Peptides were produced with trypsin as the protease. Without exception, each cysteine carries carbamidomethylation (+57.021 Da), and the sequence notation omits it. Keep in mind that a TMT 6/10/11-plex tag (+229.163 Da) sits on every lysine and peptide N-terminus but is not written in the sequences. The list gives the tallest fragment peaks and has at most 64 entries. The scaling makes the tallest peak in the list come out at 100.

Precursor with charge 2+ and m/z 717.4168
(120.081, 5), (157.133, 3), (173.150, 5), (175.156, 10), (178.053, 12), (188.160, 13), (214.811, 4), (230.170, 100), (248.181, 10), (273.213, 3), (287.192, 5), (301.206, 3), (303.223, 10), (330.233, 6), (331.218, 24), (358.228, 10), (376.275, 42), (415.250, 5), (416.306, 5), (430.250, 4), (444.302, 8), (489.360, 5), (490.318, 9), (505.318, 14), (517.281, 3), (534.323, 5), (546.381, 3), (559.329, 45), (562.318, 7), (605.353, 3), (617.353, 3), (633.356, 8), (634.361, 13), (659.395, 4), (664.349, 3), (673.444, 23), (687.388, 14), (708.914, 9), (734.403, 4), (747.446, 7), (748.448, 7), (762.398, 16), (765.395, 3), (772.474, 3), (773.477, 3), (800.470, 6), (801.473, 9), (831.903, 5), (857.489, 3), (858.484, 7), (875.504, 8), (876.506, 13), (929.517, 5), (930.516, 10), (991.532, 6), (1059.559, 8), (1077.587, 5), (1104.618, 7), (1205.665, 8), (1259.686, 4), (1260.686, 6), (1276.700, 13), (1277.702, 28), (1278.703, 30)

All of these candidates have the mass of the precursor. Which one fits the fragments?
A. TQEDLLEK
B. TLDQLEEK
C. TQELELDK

B.

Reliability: very strong
Peaks accounted for: 230.170 = tag ion; 303.223 = a(1); 331.218 = b(1); 376.275 = y(1); 416.306 = a(2); 444.302 = b(2); 505.318 = y(2); 559.329 = b(3); 634.361 = y(3); 659.395 = a(4); 687.388 = b(4); 747.446 = y(4); 772.474 = a(5); 800.470 = b(5); 857.489 = y(5)-H2O; 858.484 = y(5)-NH3; 875.504 = y(5); 929.517 = b(6)